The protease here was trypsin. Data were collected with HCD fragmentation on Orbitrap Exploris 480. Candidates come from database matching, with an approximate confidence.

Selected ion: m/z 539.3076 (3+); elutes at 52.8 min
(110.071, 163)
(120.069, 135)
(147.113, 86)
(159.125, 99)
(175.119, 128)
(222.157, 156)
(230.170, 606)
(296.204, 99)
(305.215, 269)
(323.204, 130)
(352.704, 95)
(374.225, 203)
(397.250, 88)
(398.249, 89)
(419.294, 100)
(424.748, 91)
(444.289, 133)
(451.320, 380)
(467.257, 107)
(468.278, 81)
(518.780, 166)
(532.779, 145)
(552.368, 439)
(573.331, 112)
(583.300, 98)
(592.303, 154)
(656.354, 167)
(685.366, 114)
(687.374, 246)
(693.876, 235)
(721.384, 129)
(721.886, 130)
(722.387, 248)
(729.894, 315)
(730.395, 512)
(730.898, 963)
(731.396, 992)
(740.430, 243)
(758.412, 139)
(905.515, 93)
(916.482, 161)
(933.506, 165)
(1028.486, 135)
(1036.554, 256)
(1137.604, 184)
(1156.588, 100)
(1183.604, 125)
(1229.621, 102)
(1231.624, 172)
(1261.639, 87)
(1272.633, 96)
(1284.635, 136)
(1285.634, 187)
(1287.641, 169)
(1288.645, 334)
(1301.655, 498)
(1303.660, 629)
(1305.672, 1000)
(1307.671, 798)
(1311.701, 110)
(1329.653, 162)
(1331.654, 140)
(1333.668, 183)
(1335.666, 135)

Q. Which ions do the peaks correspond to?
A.
* 451.320 = y1
* 552.368 = y2
* 740.430 = y4
* 352.704 = b3²⁺
* 933.506 = b6
* 467.257 = b6²⁺
* 532.779 = b7²⁺
* 583.300 = b8²⁺
* 573.331 = b2-NH3
* 687.374 = b3-NH3
* 758.412 = b4-NH3
* 916.482 = b6-NH3
* 905.515 = a6
* 305.215 = cleaved tag

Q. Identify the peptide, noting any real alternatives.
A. [TMTpro]-RENATGMTK[TMTpro] (99%)

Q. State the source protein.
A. N6-Methyl-AMP deaminase (MAPDA, Q6DHV7), residues 110 to 118.